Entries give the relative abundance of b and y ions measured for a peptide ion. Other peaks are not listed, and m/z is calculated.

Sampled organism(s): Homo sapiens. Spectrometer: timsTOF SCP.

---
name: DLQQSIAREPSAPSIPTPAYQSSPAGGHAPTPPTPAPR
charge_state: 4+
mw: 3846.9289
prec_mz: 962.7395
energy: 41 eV
peak_mz: [1225.62, 1169.59, 1128.06, 1041.53, 1029.01, 1004.55, 980.49, 933.52, 912.49, 797.42, 756.39, 740.87, 735.41, 712.38, 685.35, 648.83, 613.31, 572.27, 502.78, 485.24, 467.26, 440.26, 357.18]
height: [33, 14, 100, 31, 44, 18, 51, 73, 51, 58, 50, 55, 11, 81, 49, 63, 91, 62, 91, 57, 67, 35, 52]
label: ["b11", "b22²⁺", "y23²⁺", "b9", "y21²⁺", "y10", "y20²⁺", "y9", "b8", "b15²⁺", "b7", "b14²⁺", "y7", "y15²⁺", "b6", "b12²⁺", "b11²⁺", "b5", "y10²⁺", "b4", "y9²⁺", "y4", "b3"]

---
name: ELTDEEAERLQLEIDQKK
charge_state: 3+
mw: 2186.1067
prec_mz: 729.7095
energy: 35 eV
peak_mz: [1427.70, 1314.62, 1186.56, 1114.65, 1073.47, 1029.54, 1001.56, 973.00, 922.47, 917.37, 892.93, 873.50, 864.96, 800.44, 788.33, 778.88, 760.42, 735.92, 717.29, 714.35, 700.40, 657.81, 635.88, 631.38, 593.78, 588.25, 557.83, 537.24, 518.29, 501.28, 459.21, 437.26, 403.27, 380.71, 344.18, 316.19, 275.21, 243.13]
height: [9, 2, 6, 8, 7, 7, 6, 100, 43, 6, 10, 14, 18, 30, 6, 10, 36, 46, 12, 8, 20, 9, 28, 20, 15, 12, 7, 15, 19, 16, 17, 10, 34, 19, 16, 5, 21, 21]
label: ["b12", "b11", "b10", "y9", "b9", "y17²⁺", "y8", "y16²⁺", "y15²⁺", "b8", "b15²⁺", "y7", "y14²⁺", "y13²⁺", "b7", "b13²⁺", "y6", "y12²⁺", "b6", "b12²⁺", "y11²⁺", "b11²⁺", "y10²⁺", "y5", "b10²⁺", "b5", "y9²⁺", "b9²⁺", "y4", "y8²⁺", "b4", "y7²⁺", "y3", "y6²⁺", "b3", "y5²⁺", "y2", "b2"]

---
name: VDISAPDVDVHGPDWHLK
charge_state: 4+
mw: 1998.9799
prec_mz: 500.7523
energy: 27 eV
peak_mz: [989.50, 852.44, 836.91, 795.41, 757.87, 709.35, 698.34, 651.83, 651.82, 603.29, 602.30, 583.34, 544.79, 495.25, 486.26, 415.22, 398.21, 328.19, 260.20]
height: [65, 78, 78, 57, 75, 49, 7, 100, 93, 70, 87, 54, 63, 100, 57, 93, 74, 61, 37]
label: ["y8", "y7", "y15²⁺", "y6", "y13²⁺", "y12²⁺", "b7", "y11²⁺", "b13²⁺", "b12²⁺", "y10²⁺", "y4", "y9²⁺", "y8²⁺", "b5", "b4", "y6²⁺", "b3", "y2"]

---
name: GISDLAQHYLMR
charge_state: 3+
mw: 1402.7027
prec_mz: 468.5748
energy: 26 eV
peak_mz: [1031.55, 918.46, 847.42, 719.37, 685.35, 617.31, 582.31, 573.79, 516.28, 459.73, 424.22, 419.24, 373.17, 360.19, 306.16]
height: [6, 24, 16, 36, 10, 100, 25, 3, 30, 31, 39, 36, 30, 42, 19]
label: ["y8", "y7", "y6", "y5", "b7", "y10²⁺", "y4", "y9²⁺", "y8²⁺", "y7²⁺", "y6²⁺", "y3", "b4", "y5²⁺", "y2"]

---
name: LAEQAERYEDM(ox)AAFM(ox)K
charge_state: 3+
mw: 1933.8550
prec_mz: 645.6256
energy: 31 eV
peak_mz: [974.40, 911.39, 875.87, 845.35, 811.35, 747.83, 747.32, 730.33, 712.31, 647.28, 583.29, 513.27, 512.25, 481.24, 442.23, 441.22, 365.67, 314.17]
height: [28, 58, 95, 32, 77, 62, 68, 28, 62, 58, 53, 15, 73, 100, 51, 86, 76, 45]
label: ["y8", "y15²⁺", "y14²⁺", "y7", "y13²⁺", "b13²⁺", "y12²⁺", "y6", "b12²⁺", "y10²⁺", "y5", "b5", "y4", "b8²⁺", "b4", "y3", "y6²⁺", "b3"]

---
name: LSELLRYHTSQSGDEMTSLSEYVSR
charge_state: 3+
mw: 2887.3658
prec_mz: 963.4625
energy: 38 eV
peak_mz: [1301.60, 1167.03, 1075.02, 1041.52, 1012.56, 974.96, 940.47, 924.43, 858.91, 794.39, 740.36, 664.85, 653.33, 600.82, 443.25]
height: [41, 100, 71, 71, 44, 54, 33, 65, 89, 69, 47, 92, 45, 49, 52]
label: ["y11", "y20²⁺", "b19²⁺", "y9", "b8", "b17²⁺", "y8", "b16²⁺", "b15²⁺", "b14²⁺", "y6", "b11²⁺", "y5", "b10²⁺", "b4"]

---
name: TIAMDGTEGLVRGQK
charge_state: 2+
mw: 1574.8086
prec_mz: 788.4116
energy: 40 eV
peak_mz: [1361.68, 1290.65, 1159.61, 1044.58, 886.51, 757.47, 587.36, 532.24, 488.29, 332.19, 286.18]
height: [29, 32, 44, 64, 38, 42, 53, 63, 48, 58, 100]
label: ["y13", "y12", "y11", "y10", "y8", "y7", "y5", "b5", "y4", "y3", "b3"]

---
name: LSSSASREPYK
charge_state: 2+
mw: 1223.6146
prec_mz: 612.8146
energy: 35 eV
peak_mz: [1111.54, 1078.52, 1024.51, 937.47, 850.44, 818.40, 779.40, 692.37, 689.36, 536.27, 407.23]
height: [34, 25, 67, 54, 28, 85, 57, 67, 27, 50, 100]
label: ["y10", "b10", "y9", "y8", "y7", "b8", "y6", "y5", "b7", "y4", "y3"]

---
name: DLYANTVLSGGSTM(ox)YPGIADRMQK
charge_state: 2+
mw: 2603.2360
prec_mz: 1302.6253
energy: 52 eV
peak_mz: [1178.60, 1178.57, 1015.54, 890.46, 678.31, 577.26, 562.31, 463.22, 392.18]
height: [58, 86, 92, 64, 68, 23, 79, 57, 100]
label: ["y10", "b12", "y9", "b8", "b6", "b5", "y4", "b4", "b3"]